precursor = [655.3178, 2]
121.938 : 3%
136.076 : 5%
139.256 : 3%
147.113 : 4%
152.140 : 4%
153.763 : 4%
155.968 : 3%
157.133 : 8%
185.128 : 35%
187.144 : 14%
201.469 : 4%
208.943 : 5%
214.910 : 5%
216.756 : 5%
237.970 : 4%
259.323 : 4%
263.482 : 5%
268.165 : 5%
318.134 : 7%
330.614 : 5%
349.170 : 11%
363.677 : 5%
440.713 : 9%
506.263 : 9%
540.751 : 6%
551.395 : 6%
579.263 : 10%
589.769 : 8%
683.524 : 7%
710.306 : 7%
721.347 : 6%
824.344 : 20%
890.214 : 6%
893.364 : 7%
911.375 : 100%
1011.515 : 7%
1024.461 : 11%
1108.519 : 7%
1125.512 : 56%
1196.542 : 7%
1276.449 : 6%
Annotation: y1+ 147.113, y3+ 349.170, y5+ 579.263, y6+ 710.306, y7+ 824.344, y8+ 911.375, y9+ 1024.461, y10+ 1125.512, y11+ 1196.542, b2+ 185.128, y8-H2O+ 893.364, y11-H2O++ 589.769, b3-H2O+ 268.165, a2+ 157.133
Putative peptide: IATLSNMTESDK
How sure: 99%
Lower-ranked matches: none close
Formula: C53H92N14O22S; Matched intensity: 65%; Backbone bonds with an ion: 9 of 11; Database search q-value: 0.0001; Neutral mass: 1308.621 Da; Residues whose order the peaks leave open: T8-E9, S10-D11

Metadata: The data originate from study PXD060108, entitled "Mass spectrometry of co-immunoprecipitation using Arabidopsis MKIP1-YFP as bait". Species sampled: Arabidopsis thaliana. Co-immunoprecipitation with anti-YFP beads coupled to shotgun proteomics was used to identify proteins bound to the plastid protein MKIP1 in Arabidopsis lines expressing MKIP1-YFP, with untransformed wild-type (Col-0) plants as controls. Three independent experiments with multiple replicate plants were analysed separately. Sample details: strain: Col-0; extract: anti-YFP co-immunoprecipitate. Digestion was done with trypsin. What were the spectra measured on? Q Exactive. Fragment peaks have been charge-reduced to 1+ wherever their charge could be determined.